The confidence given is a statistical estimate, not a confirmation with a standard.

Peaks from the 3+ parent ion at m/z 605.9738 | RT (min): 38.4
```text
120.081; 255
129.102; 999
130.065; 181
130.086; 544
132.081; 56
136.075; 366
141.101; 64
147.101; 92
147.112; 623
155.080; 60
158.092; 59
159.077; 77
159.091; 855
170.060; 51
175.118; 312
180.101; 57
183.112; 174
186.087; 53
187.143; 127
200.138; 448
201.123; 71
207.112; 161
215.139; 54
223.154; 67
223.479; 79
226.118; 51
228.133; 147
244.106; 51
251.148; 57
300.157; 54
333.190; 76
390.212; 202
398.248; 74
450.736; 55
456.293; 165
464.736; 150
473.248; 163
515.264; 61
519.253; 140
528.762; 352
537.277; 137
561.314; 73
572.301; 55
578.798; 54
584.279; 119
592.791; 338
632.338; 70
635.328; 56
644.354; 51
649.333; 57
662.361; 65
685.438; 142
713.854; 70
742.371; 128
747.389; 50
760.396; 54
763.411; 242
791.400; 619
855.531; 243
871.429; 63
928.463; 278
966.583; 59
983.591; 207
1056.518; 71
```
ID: RLQYTEHQQLEGWK [confident]
Formula: C81H122N24O24; Theoretical neutral mass: 1814.9064 Da; Bonds covered: 11 of 13; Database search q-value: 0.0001; Protein match: Upstream-binding protein 1 (Ubp1, Q811S7); Location: 125-138; Organism: Mus musculus; Precursor neutral mass: 1814.900 Da; Order not shown by the fragments: R1-Q3
What each peak is:
```text
120.081; 255 ?
129.102; 999 y1-H2O
130.065; 181 ?
130.086; 544 y1-NH3
132.081; 56 ?
136.075; 366 Y immonium
141.101; 64 ?
147.101; 92 ?
147.112; 623 y1
155.080; 60 ?
158.092; 59 ?
159.077; 77 ?
159.091; 855 W immonium
170.060; 51 ?
175.118; 312 ?
180.101; 57 ?
183.112; 174 ?
186.087; 53 ?
187.143; 127 ?
200.138; 448 ?
201.123; 71 ?
207.112; 161 ?
215.139; 54 ?
223.154; 67 ?
223.479; 79 ?
226.118; 51 ?
228.133; 147 ?
244.106; 51 int(GW)
251.148; 57 ?
300.157; 54 ?
333.190; 76 y2
390.212; 202 y3
398.248; 74 b3
450.736; 55 ?
456.293; 165 ?
464.736; 150 b7++
473.248; 163 ?
515.264; 61 ?
519.253; 140 y4
528.762; 352 b8++
537.277; 137 ?
561.314; 73 b4
572.301; 55 ?
578.798; 54 ?
584.279; 119 b9-NH3++
592.791; 338 b9++
632.338; 70 y5
635.328; 56 ?
644.354; 51 b5-H2O
649.333; 57 b10++
662.361; 65 b5
685.438; 142 ?
713.854; 70 b11++
742.371; 128 b12++
747.389; 50 ?
760.396; 54 y6
763.411; 242 a6
791.400; 619 b6
855.531; 243 ?
871.429; 63 y7-NH3
928.463; 278 b7
966.583; 59 ?
983.591; 207 ?
1056.518; 71 b8
```

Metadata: The specimen is from Mus musculus. Sample details: material: male germ cells; fraction: fraction 3. enzyme=trypsin. Measured on Q Exactive HF (HCD).